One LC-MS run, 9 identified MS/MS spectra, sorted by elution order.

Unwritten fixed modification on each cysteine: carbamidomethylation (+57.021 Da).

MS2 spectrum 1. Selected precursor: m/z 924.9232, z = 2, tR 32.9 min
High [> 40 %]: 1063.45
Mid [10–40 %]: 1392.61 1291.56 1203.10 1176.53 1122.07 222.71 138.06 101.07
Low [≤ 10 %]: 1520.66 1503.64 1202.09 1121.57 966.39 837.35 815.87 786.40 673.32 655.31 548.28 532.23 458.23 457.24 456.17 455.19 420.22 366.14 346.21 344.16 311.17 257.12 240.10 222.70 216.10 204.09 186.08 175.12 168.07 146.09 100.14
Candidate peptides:
#1 LSQQTDLPECEQSSAR (confidence 99%)
Explained intensity: 66%
Species: Homo sapiens
Measured neutral mass: 1847.832 Da
Peak annotations: 101.07 -> imm(Q) | 175.12 -> y1 | 216.10 -> int SQ | 257.12 -> int QQ | 311.17 -> b3-H2O | 344.16 -> int SQQ | 420.22 -> y4 | 457.24 -> b4 | 458.23 -> int QTDL | 532.23 -> y9(2+) | 548.28 -> y5 | 655.31 -> b6-H2O | 673.32 -> b6 | 786.40 -> b7 | 815.87 -> y14-H2O(2+) | 837.35 -> y7 | 966.39 -> y8 | 1063.45 -> y9 | 1176.53 -> y10 | 1291.56 -> y11 | 1392.61 -> y12 | 1503.64 -> y13-NH3 | 1520.66 -> y13

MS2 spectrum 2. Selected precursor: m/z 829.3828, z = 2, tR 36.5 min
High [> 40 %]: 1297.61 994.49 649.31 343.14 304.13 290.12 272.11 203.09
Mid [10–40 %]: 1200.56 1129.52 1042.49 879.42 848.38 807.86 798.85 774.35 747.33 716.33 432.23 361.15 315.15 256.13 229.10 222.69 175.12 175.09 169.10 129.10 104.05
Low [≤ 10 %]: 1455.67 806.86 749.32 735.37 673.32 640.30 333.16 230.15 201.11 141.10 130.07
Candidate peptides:
#1 MASAPASYGSTTTKPMG (confidence 99%)
Explained intensity: 76%
Species: Homo sapiens
Measured neutral mass: 1656.751 Da
Peak annotations: 104.05 -> imm(M) | 141.10 -> int AP-CO | 169.10 -> int AP | 175.09 -> a2 | 201.11 -> int PM-CO | 203.09 -> b2 | 229.10 -> int PM | 230.15 -> int TK | 256.13 -> int SAP | 272.11 -> b3-H2O | 290.12 -> b3 | 304.13 -> y3 | 333.16 -> a4 | 343.14 -> b4-H2O | 361.15 -> b4 | 432.23 -> y4 | 640.30 -> y13-H2O(2+) | 649.31 -> y13(2+) | 735.37 -> y7 | 879.42 -> y9 | 1042.49 -> y10 | 1129.52 -> y11 | 1200.56 -> y12 | 1297.61 -> y13 | 1455.67 -> y15

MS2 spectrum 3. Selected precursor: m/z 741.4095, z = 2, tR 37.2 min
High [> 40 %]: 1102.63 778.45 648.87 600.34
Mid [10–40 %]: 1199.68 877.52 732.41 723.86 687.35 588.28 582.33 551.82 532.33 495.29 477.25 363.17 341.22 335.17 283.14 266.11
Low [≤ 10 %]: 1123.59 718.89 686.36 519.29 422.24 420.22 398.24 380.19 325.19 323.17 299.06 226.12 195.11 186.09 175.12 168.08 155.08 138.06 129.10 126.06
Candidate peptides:
#1 QGPPPQVPVSPGPPK (confidence 99%)
Explained intensity: 90%
Species: Homo sapiens
Measured neutral mass: 1480.804 Da
Peak annotations: 129.10 -> y1-H2O | 155.08 -> int GP | 168.08 -> b2-H2O | 186.09 -> b2 | 195.11 -> int PP | 226.12 -> int PQ | 266.11 -> b3-NH3 | 283.14 -> b3 | 323.17 -> int PPQ | 325.19 -> int PQV | 341.22 -> y3 | 363.17 -> b4-NH3 | 380.19 -> b4 | 398.24 -> y4 | 420.22 -> int PPPQ | 422.24 -> int PPQV | 477.25 -> b5 | 495.29 -> y5 | 519.29 -> int PPPQV | 551.82 -> y11(2+) | 582.33 -> y6 | 588.28 -> b6-NH3 | 600.34 -> y12(2+) | 648.87 -> y13(2+) | 686.36 -> b7-H2O | 687.35 -> b7-NH3 | 732.41 -> prec-H2O(2+) | 778.45 -> y8 | 877.52 -> y9 | 1102.63 -> y11 | 1123.59 -> b12-H2O | 1199.68 -> y12

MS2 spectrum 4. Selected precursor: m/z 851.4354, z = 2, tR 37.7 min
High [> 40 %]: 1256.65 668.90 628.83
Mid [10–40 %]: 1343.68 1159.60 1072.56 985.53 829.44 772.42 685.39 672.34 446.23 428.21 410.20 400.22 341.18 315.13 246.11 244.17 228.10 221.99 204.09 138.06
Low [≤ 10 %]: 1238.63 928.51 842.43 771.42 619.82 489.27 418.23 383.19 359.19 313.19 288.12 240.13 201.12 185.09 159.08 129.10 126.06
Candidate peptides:
#1 TGSLSPSSGVGSPVSGTPK (confidence 99%)
Explained intensity: 75%
Species: Homo sapiens
Measured neutral mass: 1700.856 Da
Peak annotations: 129.10 -> y1-H2O | 159.08 -> b2 | 185.09 -> int SP | 201.12 -> int SL | 228.10 -> b3-H2O | 244.17 -> y2 | 246.11 -> b3 | 341.18 -> b4-H2O | 359.19 -> b4 | 418.23 -> a5 | 428.21 -> b5-H2O | 446.23 -> b5 | 489.27 -> y5 | 619.82 -> y14-H2O(2+) | 628.83 -> y14(2+) | 672.34 -> y15(2+) | 685.39 -> y7 | 772.42 -> y8 | 829.44 -> y9 | 842.43 -> prec-H2O(2+) | 928.51 -> y10 | 985.53 -> y11 | 1072.56 -> y12 | 1159.60 -> y13 | 1238.63 -> y14-H2O | 1256.65 -> y14 | 1343.68 -> y15

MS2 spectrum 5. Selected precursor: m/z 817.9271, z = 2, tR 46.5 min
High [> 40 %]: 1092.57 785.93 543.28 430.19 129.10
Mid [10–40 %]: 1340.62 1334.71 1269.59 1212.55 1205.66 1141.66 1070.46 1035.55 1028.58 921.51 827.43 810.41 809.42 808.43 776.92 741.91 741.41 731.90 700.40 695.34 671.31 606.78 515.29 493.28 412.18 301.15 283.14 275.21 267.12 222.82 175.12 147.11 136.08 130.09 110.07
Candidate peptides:
#1 GDKEIGNIISDAM(ox)KK (confidence 99%)
Explained intensity: 73%
Species: Homo sapiens
Measured neutral mass: 1633.840 Da
Peak annotations: 129.10 -> y1-H2O | 130.09 -> y1-NH3 | 147.11 -> y1 | 275.21 -> y2 | 283.14 -> b3-H2O | 301.15 -> b3 | 412.18 -> b4-H2O | 430.19 -> b4 | 493.28 -> y4 | 515.29 -> a5 | 543.28 -> b5 | 695.34 -> y6 | 731.90 -> y13(2+) | 785.93 -> prec-CH4SO(2+) | 808.43 -> y7 | 827.43 -> b8 | 921.51 -> y8 | 1028.58 -> y10-CH4SO | 1035.55 -> y9 | 1092.57 -> y10 | 1141.66 -> y11-CH4SO | 1205.66 -> y11 | 1334.71 -> y12

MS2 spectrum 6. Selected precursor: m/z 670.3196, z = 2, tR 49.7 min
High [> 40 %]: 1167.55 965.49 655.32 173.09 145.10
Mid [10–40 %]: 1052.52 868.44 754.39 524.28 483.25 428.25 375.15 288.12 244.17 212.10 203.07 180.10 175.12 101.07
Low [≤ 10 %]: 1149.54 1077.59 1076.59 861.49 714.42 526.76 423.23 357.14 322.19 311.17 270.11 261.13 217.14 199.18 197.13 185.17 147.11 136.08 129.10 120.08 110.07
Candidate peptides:
#1 TADSPNVMTTFR (confidence 99%)
Explained intensity: 81%
Species: Homo sapiens
Measured neutral mass: 1338.625 Da
Peak annotations: 120.08 -> imm(F) | 145.10 -> a2 | 173.09 -> b2 | 175.12 -> y1 | 203.07 -> int DS | 212.10 -> int PN | 270.11 -> b3-H2O | 288.12 -> b3 | 311.17 -> int PNV | 322.19 -> y2 | 357.14 -> b4-H2O | 375.15 -> b4 | 423.23 -> y3 | 483.25 -> y8(2+) | 524.28 -> y4 | 526.76 -> y9(2+) | 655.32 -> y5 | 754.39 -> y6 | 868.44 -> y7 | 965.49 -> y8 | 1052.52 -> y9 | 1149.54 -> y10-H2O | 1167.55 -> y10

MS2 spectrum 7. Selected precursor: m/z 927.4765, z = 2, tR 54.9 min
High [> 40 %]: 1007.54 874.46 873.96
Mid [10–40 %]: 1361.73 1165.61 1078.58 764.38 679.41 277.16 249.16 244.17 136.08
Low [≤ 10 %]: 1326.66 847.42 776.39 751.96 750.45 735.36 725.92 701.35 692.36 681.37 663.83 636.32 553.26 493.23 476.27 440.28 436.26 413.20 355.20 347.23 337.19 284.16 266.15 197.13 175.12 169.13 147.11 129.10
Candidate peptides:
#1 YITDPVSAPCAPPLQPK (confidence 99%)
Explained intensity: 54%
Species: Homo sapiens
Measured neutral mass: 1852.938 Da
Peak annotations: 129.10 -> y1-H2O | 136.08 -> imm(Y) | 147.11 -> y1 | 169.13 -> int PV-CO | 197.13 -> int PV | 244.17 -> y2 | 249.16 -> a2 | 266.15 -> int APP | 277.16 -> b2 | 284.16 -> int PVS | 355.20 -> y3-NH3 | 413.20 -> int TDPV | 436.26 -> int PPLQ | 493.23 -> b4 | 636.32 -> int PCAPPL | 679.41 -> y6 | 681.37 -> y13(2+) | 750.45 -> y7 | 847.42 -> b8 | 1007.54 -> y9 | 1078.58 -> y10 | 1165.61 -> y11 | 1361.73 -> y13

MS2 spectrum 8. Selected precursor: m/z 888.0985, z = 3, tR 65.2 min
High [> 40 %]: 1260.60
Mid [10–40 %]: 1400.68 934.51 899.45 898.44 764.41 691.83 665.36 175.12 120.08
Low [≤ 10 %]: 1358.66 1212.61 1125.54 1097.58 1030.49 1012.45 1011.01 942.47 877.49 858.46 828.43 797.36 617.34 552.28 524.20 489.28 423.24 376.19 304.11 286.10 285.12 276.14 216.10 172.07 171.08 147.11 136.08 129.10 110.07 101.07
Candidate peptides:
#1 (ac)-TRATNYNAGDRSTDYGIFQINSR (confidence 90%)
Explained intensity: 38%
Species: Homo sapiens
Measured neutral mass: 2661.274 Da
Peak annotations: 101.07 -> imm(Q) | 120.08 -> imm(F) | 136.08 -> imm(Y) | 175.12 -> y1 | 286.10 -> int STD-H2O | 304.11 -> int STD | 376.19 -> y3 | 489.28 -> y4 | 617.34 -> y5 | 764.41 -> y6 | 877.49 -> y7 | 934.51 -> y8 | 1030.49 -> y18-NH3(2+) | 1097.58 -> y9 | 1212.61 -> y10 | 1400.68 -> y12

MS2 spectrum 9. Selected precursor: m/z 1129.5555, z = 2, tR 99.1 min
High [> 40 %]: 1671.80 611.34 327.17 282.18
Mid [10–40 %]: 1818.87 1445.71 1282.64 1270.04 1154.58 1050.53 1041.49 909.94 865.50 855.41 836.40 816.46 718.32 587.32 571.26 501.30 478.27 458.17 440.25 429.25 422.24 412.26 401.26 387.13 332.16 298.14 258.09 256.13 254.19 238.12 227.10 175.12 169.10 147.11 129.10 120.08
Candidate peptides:
#1 ASPAIFPEYQLWEDHWIR (confidence 99%)
Explained intensity: 70%
Species: Homo sapiens
Measured neutral mass: 2257.096 Da
Peak annotations: 120.08 -> imm(F) | 169.10 -> int PA | 175.12 -> y1 | 227.10 -> int PE | 238.12 -> b3-H2O | 256.13 -> b3 | 282.18 -> int PAI | 327.17 -> b4 | 412.26 -> a5 | 422.24 -> b5-H2O | 429.25 -> int PAIF | 440.25 -> b5 | 587.32 -> b6 | 611.34 -> y4 | 836.40 -> y12(2+) | 855.41 -> y6 | 909.94 -> y13(2+) | 1041.49 -> y7 | 1050.53 -> y16(2+) | 1154.58 -> y8 | 1282.64 -> y9 | 1445.71 -> y10 | 1671.80 -> y12 | 1818.87 -> y13

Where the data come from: Taxon: Homo sapiens. Experimental condition: material: bladder tissue; method: LC-MS/MS, Q Exactive HF. Which fragmentation method? HCD.